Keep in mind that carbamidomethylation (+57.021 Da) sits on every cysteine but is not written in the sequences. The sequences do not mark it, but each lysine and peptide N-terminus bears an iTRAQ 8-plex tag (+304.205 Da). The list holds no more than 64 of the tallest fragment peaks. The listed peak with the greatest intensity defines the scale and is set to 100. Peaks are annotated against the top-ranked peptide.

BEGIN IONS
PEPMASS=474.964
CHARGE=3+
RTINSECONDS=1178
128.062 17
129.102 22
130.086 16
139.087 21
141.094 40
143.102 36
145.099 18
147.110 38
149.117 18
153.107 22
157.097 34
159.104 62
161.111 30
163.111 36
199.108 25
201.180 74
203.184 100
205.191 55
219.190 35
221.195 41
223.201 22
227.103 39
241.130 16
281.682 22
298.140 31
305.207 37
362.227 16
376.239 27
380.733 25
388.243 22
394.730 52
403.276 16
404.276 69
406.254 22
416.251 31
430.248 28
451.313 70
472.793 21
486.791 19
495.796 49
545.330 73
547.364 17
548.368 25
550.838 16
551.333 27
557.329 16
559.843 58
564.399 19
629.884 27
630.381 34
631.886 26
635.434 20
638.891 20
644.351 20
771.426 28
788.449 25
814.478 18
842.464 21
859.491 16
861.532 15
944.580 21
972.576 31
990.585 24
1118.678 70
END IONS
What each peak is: 281.682: b2^2+, 298.140: int. PEA, 394.730: b4^2+, 406.254: b1, 430.248: b5^2+, 451.313: y1, 486.791: b6^2+, 545.330: b2-NH3, 547.364: y2-NH3, 564.399: y2, 635.434: y3, 771.426: b4-NH3, 788.449: b4, 842.464: b5-NH3, 859.491: b5, 861.532: y5, 944.580: a6, 972.576: b6
ID: TRPEALK (95%)
Elemental formula: C49[13C]14H111N17[15N]2O17 | Calculated mass: 1421.8816 Da | Matched intensity: 26% | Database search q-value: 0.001 | Neutral mass: 1421.870 Da | Order not shown by the fragments: P3-E4

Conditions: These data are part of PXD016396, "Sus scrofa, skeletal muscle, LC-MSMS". Species of origin: Sus scrofa domesticus. Sample details: run type: fraction series; strain: Duroc x Landrace x Large White crossbred; material: longissimus dorsi skeletal muscle; multiplexed diets: control (1.31% lysine), lysine deficiency (0.83% lysine), lysine rescue, pooled reference; fraction: 12. Digest: trypsin. For these measurements the instrument was Orbitrap Fusion and fragmentation was done by HCD.